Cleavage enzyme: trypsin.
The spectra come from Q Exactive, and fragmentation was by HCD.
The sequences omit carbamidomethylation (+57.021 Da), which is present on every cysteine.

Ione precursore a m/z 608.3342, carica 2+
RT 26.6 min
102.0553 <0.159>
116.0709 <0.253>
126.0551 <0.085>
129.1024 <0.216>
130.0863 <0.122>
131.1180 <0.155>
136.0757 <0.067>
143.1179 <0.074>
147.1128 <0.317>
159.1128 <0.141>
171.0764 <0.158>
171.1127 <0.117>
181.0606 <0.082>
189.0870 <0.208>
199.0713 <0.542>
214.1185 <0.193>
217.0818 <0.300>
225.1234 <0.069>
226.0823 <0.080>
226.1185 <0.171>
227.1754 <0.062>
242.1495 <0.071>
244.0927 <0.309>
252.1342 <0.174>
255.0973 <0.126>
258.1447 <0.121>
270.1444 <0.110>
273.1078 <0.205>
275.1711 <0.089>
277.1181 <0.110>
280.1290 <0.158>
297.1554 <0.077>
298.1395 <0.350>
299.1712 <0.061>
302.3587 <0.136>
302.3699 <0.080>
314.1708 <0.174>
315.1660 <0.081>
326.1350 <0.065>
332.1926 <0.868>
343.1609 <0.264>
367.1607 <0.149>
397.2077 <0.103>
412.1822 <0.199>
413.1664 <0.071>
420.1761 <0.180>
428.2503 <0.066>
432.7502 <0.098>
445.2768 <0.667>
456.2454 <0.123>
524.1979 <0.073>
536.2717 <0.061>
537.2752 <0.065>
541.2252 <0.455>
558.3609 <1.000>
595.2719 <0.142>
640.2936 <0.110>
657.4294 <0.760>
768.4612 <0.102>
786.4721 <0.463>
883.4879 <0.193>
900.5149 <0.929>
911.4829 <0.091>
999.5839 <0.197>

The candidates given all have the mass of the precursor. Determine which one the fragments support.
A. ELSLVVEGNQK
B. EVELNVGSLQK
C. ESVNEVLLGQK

Chosen: C (ESVNEVLLGQK).

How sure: 0.99
Explained peaks: 558.3609 y5; 900.5149 y8; 332.1926 y3; 657.4294 y6; 445.2768 y4; 199.0713 b2-H2O; 786.4721 y7; 541.2252 b5-H2O; 298.1395 b3-H2O; 147.1128 y1; 244.0927 int(NE); 217.0818 b2; 343.1609 int(VNE); 129.1024 y1-H2O; 189.0870 a2; 412.1822 b4-H2O; 999.5839 y9; 883.4879 y8-NH3; 214.1185 int(VN); 102.0553 a1; 456.2454 int(NEVL); 130.0863 y1-NH3; 258.1447 y2-NH3; 171.1127 int(LG); 640.2936 b6-H2O; 768.4612 y7-H2O; 275.1711 y2; 315.1660 y3-NH3; 226.0823 int(NE-H2O); 143.1179 int(LG-CO); 413.1664 b4-NH3; 428.2503 y4-NH3; 227.1754 int(LL); 299.1712 int(LGQ)